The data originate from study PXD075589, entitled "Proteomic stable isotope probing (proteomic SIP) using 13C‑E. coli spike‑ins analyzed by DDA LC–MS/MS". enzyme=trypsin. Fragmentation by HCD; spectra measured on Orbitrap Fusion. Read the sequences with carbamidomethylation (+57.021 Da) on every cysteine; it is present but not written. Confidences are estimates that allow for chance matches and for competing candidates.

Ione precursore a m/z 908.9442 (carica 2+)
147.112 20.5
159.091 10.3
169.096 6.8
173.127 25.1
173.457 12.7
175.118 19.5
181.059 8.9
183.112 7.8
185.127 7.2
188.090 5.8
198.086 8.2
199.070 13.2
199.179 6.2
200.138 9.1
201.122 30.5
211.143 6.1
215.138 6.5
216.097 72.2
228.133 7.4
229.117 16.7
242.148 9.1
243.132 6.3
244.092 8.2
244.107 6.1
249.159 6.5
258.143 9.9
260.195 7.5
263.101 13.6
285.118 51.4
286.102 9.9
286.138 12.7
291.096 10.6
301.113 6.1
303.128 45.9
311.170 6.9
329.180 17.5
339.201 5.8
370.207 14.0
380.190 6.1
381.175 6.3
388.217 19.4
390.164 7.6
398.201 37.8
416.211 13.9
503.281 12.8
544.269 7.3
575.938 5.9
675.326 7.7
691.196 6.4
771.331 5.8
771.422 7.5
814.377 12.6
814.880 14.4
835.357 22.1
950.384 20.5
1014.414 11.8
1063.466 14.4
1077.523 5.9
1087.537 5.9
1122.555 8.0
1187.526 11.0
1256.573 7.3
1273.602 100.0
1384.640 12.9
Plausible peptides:
1) SQSLQPLLDCGDNEIK | confident, 99%
PTMs: only the fixed ones
Theoretical neutral mass: 1815.8673 Da
Error: +3.6 ppm
Intensity explained: 69%
Backbone bonds with an ion: 11 of 15
Observed mass: 1815.874 Da
Peptide ends: one end was not made by the enzyme
Residues the ladder does not order: S1-Q2, P6-L7, G11-D12, N13-E14
Peak labels:
y1	147.112
internal SL-CO	173.127
internal SL-H2O	183.112
b2-H2O	198.086
b2-NH3	199.070
internal SL	201.122
internal PL	211.143
internal EI-CO	215.138
b2	216.097
internal LD	229.117
internal LQ	242.148
internal EI	243.132
internal NE	244.092
y2	260.195
b3-H2O	285.118
b3-NH3	286.102
b3	303.128
internal QSL-H2O	311.170
internal QSL	329.180
internal LQP	339.201
a4	388.217
b4-H2O	398.201
b4	416.211
y4	503.281
b5	544.269
y6	675.326
y7	835.357
y8	950.384
y9	1063.466
y11-NH3	1256.573
y11	1273.602
y12-NH3	1384.640